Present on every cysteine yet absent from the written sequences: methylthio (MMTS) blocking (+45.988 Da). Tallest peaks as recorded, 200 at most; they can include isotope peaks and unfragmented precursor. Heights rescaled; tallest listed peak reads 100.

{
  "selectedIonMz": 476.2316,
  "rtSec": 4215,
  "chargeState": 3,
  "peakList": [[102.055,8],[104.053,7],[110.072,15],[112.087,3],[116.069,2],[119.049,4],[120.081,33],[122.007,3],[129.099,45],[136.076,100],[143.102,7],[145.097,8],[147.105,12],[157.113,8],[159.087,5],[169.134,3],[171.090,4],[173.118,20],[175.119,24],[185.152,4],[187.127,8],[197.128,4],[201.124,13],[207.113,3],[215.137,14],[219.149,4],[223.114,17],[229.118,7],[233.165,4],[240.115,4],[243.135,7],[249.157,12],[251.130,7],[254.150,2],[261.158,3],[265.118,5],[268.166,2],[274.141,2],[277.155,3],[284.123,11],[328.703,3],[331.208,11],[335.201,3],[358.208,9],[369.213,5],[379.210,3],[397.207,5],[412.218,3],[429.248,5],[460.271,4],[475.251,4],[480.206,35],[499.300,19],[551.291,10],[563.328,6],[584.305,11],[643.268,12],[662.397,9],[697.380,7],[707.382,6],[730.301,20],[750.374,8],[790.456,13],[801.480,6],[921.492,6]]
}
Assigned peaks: 175.119 [y1 +R], 331.208 [y3 +GV], 480.206 [y4 +C], 643.268 [y5 +Y], 730.301 [y6 +S], 584.305 [b6], 697.380 [b7 +L], 145.097 [a2], 284.123 [int(PEG)], 397.207 [int(PEGL)], 412.218 [int(KPEG)], 102.055 [imm E], 112.087 [imm R-NH3], 136.076 [imm Y]
Possible peptides:
1. TAKPEGLSYCGVR, probability 99%
Formula: C60H99N17O19S2; Theoretical neutral mass: 1425.6745 Da; Error: -1.0 ppm; Order not shown by the fragments: T1-G6, G11-V12

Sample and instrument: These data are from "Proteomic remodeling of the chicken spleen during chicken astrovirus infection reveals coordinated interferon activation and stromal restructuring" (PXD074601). The biological material was derived from Gallus gallus. Sample conditions: strain: specific-pathogen-free White Leghorn; material: spleen; time: 4 days post-infection. Proteolysis was carried out with trypsin. The data come from Q Exactive.